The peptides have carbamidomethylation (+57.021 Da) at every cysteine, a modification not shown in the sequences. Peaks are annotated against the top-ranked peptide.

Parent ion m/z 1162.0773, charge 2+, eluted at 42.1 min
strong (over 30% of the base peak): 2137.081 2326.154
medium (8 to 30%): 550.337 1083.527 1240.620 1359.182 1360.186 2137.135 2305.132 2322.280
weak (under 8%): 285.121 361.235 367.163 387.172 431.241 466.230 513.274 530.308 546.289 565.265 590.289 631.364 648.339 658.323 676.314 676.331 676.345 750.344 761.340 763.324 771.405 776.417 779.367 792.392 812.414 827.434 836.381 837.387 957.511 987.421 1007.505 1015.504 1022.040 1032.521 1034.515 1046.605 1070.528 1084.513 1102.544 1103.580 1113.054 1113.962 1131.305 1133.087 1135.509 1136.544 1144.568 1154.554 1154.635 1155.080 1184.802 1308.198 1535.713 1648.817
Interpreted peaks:
- b4-H2O, 367.163
- y3, 431.241
- b5, 513.274
- y4, 530.308
- y5, 631.364
- a6, 648.339
- b6-H2O, 658.323
- b6, 676.331
- b7-H2O, 771.405
- b18²⁺, 1015.504
- b9, 1083.527
- y11, 1240.620
- y18, 2137.081
Matches:
1. ADPTKYIMYPNPATETVHFK, probability 90%
Calculated mass: 2322.1355 Da
Mass error: +2.0 ppm
Share of listed intensity explained: 28%
Bond coverage: 8 of 19
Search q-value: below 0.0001
Taxon: Chryseobacterium nematophagum
Neutral mass: 2322.140 Da
Order not fixed by the main ion series: A1-D2, P3-K5, I7-Y9, P10-E15, F19-K20

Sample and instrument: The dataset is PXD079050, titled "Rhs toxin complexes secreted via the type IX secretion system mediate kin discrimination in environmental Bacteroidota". Sample from Chryseobacterium nematophagum. The proteins underwent trypsin digestion. Recorded on timsTOF HT.